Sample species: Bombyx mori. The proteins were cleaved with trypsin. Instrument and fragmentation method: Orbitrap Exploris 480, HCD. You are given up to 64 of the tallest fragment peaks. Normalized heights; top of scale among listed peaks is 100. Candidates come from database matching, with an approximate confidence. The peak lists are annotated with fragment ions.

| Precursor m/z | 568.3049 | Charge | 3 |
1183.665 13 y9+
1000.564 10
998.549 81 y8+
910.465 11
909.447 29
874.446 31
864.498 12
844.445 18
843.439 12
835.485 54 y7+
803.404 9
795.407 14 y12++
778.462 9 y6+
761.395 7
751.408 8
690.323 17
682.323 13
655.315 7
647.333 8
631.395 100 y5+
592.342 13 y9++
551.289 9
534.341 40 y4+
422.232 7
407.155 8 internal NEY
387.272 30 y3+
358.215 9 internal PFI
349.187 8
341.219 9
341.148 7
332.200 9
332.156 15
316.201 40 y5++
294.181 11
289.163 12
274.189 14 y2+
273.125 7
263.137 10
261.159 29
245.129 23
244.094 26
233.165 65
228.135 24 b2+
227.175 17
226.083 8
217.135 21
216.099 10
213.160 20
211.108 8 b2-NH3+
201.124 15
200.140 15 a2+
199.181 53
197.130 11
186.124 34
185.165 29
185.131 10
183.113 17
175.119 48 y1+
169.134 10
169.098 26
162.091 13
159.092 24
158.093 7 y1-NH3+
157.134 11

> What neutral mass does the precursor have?
Neutral mass: 1701.893 Da; formula: (m/z − 1.00728) × 3.

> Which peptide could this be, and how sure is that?
INEYK[Carbamidomethyl]YGFPFIVR (good, 90%)